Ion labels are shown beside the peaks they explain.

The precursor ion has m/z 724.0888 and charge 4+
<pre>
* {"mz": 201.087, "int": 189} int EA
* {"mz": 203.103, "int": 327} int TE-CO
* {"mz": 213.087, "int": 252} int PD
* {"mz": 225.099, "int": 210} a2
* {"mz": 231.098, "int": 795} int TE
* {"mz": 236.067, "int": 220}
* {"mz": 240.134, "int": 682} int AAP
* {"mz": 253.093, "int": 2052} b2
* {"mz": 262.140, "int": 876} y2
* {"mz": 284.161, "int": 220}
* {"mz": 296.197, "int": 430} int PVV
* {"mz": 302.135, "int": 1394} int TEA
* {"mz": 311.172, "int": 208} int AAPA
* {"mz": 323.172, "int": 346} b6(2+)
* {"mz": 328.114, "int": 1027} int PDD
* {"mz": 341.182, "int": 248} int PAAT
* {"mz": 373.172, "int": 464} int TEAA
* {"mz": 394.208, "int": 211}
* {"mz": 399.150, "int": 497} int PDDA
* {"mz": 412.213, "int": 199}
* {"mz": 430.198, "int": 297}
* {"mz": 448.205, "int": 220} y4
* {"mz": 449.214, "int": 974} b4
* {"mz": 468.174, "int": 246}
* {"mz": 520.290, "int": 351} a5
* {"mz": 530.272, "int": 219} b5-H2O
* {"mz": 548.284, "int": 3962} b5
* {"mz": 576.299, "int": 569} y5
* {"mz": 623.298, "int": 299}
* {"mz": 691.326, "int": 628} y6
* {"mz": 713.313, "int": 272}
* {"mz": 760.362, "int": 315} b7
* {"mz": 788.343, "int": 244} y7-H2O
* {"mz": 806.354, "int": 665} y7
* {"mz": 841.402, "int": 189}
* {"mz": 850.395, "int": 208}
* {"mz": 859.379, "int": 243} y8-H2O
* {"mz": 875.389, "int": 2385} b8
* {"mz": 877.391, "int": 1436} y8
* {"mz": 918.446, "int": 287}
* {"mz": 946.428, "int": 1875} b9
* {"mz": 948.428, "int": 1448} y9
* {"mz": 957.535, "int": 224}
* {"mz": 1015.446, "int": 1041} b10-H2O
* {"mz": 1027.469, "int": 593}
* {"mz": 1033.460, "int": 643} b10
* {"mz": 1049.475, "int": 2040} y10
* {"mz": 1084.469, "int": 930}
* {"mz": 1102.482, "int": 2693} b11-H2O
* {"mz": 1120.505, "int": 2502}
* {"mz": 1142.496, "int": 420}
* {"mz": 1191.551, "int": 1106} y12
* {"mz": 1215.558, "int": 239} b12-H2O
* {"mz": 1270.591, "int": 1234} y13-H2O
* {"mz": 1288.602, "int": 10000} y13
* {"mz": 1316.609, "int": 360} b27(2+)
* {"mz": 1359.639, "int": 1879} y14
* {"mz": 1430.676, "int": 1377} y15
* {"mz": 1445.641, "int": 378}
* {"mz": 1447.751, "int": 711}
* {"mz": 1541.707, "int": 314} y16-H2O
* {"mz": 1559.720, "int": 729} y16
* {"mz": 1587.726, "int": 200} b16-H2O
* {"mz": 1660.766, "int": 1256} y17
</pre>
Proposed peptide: DHPVVPDDASSLTEAAPAATAADDKADDK
P(correct): 0.98
Formula: C120H189N33O50
Calculated monoisotopic mass: 2892.3261 Da
Precursor error: -0.0 ppm
Explained intensity: 86%
Cleavages seen: 22 of 28
Protein's organism: Streptomyces rimosus

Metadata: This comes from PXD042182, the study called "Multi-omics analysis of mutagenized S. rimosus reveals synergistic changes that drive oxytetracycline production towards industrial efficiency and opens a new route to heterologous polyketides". Sample source (organism): Streptomyces rimosus subsp. rimosus. For digestion, trypsin was used. The instrument was Q Exactive HF. Processing: isotope clusters collapsed and converted to charge 1; other peaks left as measured.